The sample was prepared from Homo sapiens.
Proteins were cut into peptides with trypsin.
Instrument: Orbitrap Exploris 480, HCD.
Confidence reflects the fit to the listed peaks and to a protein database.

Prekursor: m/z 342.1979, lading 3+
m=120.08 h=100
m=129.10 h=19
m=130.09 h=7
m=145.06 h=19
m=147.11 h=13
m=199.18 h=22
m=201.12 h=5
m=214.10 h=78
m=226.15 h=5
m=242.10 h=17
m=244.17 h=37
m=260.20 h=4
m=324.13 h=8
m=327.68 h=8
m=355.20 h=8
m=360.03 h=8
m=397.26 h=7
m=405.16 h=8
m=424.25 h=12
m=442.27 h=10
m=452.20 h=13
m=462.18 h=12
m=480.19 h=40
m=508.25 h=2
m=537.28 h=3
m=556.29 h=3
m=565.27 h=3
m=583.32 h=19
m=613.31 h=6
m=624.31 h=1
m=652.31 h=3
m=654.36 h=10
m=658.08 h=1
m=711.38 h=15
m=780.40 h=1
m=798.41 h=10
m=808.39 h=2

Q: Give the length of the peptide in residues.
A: Length: 10 residues.

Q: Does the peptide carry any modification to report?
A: No, there is none to report.

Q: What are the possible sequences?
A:
1. LLSGAGEHLK (prob. 0.99)

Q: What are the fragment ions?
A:
y1-18: 129.10
y1-17: 130.09
y1: 147.11
a2: 199.18
y2: 260.20
int(GEH): 324.13
y6^2+: 327.68
y3: 397.26
b5-18: 424.25
b5: 442.27
y5: 583.32
y6: 654.36
y7: 711.38
y8-18: 780.40
y8: 798.41

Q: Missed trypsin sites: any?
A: Zero missed sites.